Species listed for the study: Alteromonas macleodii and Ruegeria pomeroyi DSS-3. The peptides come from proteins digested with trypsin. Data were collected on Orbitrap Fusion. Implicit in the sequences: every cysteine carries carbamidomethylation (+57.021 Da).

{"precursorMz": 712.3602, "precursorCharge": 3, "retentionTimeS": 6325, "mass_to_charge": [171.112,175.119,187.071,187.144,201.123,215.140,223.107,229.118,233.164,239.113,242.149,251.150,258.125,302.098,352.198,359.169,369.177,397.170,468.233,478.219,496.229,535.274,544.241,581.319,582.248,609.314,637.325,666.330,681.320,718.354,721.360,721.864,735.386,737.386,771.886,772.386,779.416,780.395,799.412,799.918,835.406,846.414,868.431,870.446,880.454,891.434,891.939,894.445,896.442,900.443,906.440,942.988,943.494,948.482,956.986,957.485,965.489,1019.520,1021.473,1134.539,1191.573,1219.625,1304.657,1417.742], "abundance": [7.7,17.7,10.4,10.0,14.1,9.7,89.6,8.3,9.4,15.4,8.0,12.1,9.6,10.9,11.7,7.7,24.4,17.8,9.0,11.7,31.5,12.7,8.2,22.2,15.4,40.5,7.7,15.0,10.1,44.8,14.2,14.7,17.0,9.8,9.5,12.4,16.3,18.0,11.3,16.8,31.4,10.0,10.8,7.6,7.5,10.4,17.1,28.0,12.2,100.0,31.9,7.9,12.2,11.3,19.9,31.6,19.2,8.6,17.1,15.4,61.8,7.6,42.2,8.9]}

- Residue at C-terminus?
  G, glycine.

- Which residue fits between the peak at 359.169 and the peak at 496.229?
  Peak-to-peak difference 137.060; matches histidine (H), residue mass 137.059.

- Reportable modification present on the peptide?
  No reportable modification.

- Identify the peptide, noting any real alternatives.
  AWTHLGLDAPRPPGQSDLFG
How sure: very strong, 99%
Other contenders: -

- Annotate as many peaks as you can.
  y2 = 223.107, b2 = 258.125, internal THL = 352.198, b3 = 359.169, a4 = 468.233, b4-H2O = 478.219, b4 = 496.229, a5 = 581.319, internal PPGQSD = 582.248, b5 = 609.314, b6 = 666.330, b14²⁺ = 735.386, b7 = 779.416, b15²⁺ = 799.412, b15²⁺ 13C = 799.918, b17-H2O²⁺ = 891.434, b17-NH3²⁺ = 891.939, b8 = 894.445, b17²⁺ = 900.443, b18²⁺ = 956.986, b18²⁺ 13C = 957.485, b9 = 965.489

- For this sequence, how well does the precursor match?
  Taking 712.3605 as the calculated m/z, the error equals -0.4 ppm.